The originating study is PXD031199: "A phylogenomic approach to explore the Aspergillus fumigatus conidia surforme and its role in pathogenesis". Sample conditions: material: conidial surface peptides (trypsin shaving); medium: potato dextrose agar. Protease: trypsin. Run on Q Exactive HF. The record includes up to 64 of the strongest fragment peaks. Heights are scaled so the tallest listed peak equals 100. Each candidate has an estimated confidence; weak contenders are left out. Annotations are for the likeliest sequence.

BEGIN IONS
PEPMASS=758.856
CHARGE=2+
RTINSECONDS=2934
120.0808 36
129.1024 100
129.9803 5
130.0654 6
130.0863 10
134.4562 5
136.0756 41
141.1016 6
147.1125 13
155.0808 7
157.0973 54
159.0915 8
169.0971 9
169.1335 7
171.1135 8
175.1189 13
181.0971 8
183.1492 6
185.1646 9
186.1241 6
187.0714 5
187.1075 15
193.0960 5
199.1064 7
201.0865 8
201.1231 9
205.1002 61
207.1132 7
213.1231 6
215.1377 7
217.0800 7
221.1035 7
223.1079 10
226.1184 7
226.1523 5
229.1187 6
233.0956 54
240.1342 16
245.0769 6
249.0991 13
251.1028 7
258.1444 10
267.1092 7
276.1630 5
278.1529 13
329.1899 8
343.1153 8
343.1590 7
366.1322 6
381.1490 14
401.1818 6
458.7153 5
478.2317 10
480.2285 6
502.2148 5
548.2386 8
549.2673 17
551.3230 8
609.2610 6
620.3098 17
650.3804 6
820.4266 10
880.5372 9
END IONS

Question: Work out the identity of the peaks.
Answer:
* 129.1024 = y1-H2O
* 130.0863 = y1-NH3
* 136.0756 = imm Y
* 147.1125 = y1
* 205.1002 = a2
* 233.0956 = b2
* 278.1529 = y2
* 343.1590 = internal AAAE
* 366.1322 = internal SYD
* 401.1818 = b4-H2O
* 478.2317 = y4
* 549.2673 = y5
* 620.3098 = y6
* 820.4266 = y8

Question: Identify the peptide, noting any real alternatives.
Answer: {"TMVSYDTVAAAEMK": 0.99}

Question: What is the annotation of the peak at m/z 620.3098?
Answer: At m/z 620.3098: y6, corresponding to the last 6 residues (AAAEMK), charge 1+.

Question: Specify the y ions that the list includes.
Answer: y1, y2, y4, y5, y6 and y8.

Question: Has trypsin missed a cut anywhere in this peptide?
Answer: Count: 0.